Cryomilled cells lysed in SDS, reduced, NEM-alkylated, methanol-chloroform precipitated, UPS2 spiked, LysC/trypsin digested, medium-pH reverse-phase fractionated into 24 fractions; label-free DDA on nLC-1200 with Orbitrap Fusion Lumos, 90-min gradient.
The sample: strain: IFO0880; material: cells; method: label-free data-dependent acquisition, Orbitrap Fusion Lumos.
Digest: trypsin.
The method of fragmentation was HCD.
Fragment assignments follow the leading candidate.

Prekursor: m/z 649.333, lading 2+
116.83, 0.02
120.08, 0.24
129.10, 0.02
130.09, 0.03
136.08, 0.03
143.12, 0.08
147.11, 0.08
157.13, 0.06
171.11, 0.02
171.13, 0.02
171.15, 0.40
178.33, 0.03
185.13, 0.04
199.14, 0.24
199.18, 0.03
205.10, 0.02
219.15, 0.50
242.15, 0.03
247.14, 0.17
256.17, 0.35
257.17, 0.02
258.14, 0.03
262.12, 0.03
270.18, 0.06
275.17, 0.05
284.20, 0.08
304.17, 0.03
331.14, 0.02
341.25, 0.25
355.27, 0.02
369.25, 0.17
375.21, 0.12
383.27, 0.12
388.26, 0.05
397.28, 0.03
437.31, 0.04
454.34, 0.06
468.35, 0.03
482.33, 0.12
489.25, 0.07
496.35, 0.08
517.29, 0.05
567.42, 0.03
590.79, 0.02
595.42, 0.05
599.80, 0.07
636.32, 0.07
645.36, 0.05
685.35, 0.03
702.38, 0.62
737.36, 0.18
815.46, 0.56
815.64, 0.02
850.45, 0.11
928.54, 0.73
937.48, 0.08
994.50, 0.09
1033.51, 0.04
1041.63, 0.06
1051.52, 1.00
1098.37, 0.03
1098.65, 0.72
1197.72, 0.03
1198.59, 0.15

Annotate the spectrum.
147.11 -> y1 +K | 375.21 -> y3 +PM | 489.25 -> y4 +N | 636.32 -> y5 +F | 737.36 -> y6 +T | 850.45 -> y7 +L | 937.48 -> y8 +S | 994.50 -> y9 +G | 1051.52 -> y10 +G | 1198.59 -> y11 +F | 599.80 -> y11^2 | 247.14 -> b2 +VF | 304.17 -> b3 +G | 129.10 -> y1-H2O | 130.09 -> y1-NH3 | 1033.51 -> y10-H2O | 590.79 -> y11-H2O^2 | 219.15 -> a2 | 258.14 -> internal-GSL | 262.12 -> internal-FGG | 120.08 -> F immonium

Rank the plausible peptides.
{"VFGGSLTFNPMK": "almost certain, 99%"}

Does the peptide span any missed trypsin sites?
No missed sites.

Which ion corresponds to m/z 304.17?
The peak at m/z 304.17 comes from b3, that is, the first 3 residues (VFG), charge 1+.

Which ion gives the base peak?
m/z 1051.52, ion y10, the last 10 residues (GGSLTFNPMK), charge 1+.